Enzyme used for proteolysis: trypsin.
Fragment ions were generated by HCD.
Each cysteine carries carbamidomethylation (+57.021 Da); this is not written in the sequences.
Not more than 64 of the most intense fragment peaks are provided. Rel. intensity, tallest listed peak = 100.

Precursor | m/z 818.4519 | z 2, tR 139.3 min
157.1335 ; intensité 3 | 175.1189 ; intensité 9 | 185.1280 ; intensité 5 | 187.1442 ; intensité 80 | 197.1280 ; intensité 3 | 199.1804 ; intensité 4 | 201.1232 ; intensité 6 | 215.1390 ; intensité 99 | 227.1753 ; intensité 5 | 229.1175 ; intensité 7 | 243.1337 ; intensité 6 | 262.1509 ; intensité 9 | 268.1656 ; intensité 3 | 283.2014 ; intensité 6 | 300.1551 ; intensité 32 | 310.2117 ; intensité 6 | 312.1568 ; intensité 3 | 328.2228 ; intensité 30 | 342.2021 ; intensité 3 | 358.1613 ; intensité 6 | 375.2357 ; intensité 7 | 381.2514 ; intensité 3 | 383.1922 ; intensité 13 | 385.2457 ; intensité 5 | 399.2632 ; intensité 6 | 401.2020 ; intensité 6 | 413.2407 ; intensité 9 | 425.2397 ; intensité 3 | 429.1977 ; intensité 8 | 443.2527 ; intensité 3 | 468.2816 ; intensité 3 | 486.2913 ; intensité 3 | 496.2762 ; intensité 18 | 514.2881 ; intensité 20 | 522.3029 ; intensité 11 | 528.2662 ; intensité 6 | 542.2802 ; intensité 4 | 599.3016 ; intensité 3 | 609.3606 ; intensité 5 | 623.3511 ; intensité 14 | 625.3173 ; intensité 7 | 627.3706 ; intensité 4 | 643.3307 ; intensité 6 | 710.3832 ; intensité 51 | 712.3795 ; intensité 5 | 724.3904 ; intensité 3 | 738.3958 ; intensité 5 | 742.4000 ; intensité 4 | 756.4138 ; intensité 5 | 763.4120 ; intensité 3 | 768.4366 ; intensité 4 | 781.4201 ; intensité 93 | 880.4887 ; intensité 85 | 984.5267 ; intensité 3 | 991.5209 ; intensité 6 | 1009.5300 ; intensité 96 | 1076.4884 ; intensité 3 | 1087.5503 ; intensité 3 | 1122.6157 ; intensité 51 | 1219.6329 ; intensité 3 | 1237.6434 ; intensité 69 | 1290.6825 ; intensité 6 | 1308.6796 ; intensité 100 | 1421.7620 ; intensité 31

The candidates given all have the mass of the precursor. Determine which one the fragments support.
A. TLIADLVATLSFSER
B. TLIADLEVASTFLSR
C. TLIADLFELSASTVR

Option B.

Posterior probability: 99%
Annotated peaks: 175.12 -> y1; 262.15 -> y2; 375.24 -> y3; 522.30 -> y4; 623.35 -> y5; 710.38 -> y6; 781.42 -> y7; 880.49 -> y8; 1009.53 -> y9; 1122.62 -> y10; 1237.64 -> y11; 1308.68 -> y12; 1421.76 -> y13; 215.14 -> b2; 328.22 -> b3; 399.26 -> b4; 514.29 -> b5; 627.37 -> b6; 756.41 -> b7; 763.41 -> y7-H2O; 991.52 -> y9-H2O; 1219.63 -> y11-H2O; 197.13 -> b2-H2O; 310.21 -> b3-H2O; 381.25 -> b4-H2O; 496.28 -> b5-H2O; 609.36 -> b6-H2O; 187.14 -> a2; 486.29 -> a5; 157.13 -> internal IA-CO; 185.13 -> internal IA; 199.18 -> internal LI-CO; 201.12 -> internal LS; 227.18 -> internal LI; 229.12 -> internal DL; 243.13 -> internal LE; 300.16 -> internal IAD; 342.20 -> internal LEV; 358.16 -> internal DLE; 413.24 -> internal LIAD; 429.20 -> internal ADLE